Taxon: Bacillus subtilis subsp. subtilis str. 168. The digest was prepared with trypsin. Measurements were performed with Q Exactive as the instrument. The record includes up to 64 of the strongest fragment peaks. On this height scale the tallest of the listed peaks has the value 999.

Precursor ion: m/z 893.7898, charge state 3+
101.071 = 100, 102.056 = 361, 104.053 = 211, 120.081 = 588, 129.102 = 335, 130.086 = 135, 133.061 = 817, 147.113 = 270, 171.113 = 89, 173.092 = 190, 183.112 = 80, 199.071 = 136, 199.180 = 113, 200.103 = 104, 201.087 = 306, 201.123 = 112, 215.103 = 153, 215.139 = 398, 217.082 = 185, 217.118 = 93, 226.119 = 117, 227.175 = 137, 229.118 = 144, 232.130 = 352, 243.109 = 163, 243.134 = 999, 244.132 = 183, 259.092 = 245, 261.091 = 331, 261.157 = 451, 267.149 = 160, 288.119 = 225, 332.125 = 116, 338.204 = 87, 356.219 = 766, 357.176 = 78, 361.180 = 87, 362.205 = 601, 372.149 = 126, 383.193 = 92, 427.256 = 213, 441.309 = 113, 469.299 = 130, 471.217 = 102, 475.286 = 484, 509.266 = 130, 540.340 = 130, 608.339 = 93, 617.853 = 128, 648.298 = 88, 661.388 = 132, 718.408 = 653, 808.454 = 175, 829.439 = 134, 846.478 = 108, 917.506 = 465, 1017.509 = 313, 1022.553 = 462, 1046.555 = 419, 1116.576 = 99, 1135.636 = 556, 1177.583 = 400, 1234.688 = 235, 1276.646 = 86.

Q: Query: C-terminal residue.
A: Lysine, i.e. K.

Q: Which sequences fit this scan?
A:
1) IELIASENFVSEAVMEAQGSVLTNK - almost certain

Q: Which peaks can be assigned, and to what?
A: 147.113 y1, 261.157 y2, 362.205 y3, 475.286 y4, 661.388 y6, 718.408 y7, 846.478 y8, 917.506 y9, 1046.555 y10, 1177.583 y11, 1276.646 y12, 243.134 b2, 356.219 b3, 469.299 b4, 540.340 b5, 1017.509 b9, 1116.576 b10, 129.102 y1-H2O, 130.086 y1-NH3, 244.132 y2-NH3, 173.092 y3-NH3(2+), 829.439 y8-NH3, 338.204 b3-H2O, 215.139 a2, 441.309 a4, 171.113 int(AV), 199.071 int(SE-H2O), 199.180 int(LI-CO), 200.103 int(AQ), 201.087 int(EA), 217.082 int(SE), 227.175 int(LI), 261.091 int(ME), 288.119 int(ASE), 332.125 int(MEA), 427.256 int(ELIA), 101.071 Imm-Q, 102.056 Imm-E, 104.053 Imm-M, 120.081 Imm-F

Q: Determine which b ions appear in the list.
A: b2, b3, b4, b5, b9 and b10.

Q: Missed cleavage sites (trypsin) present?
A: Zero missed sites.

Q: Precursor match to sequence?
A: Expected m/z 893.7897; deviation +0.1 ppm.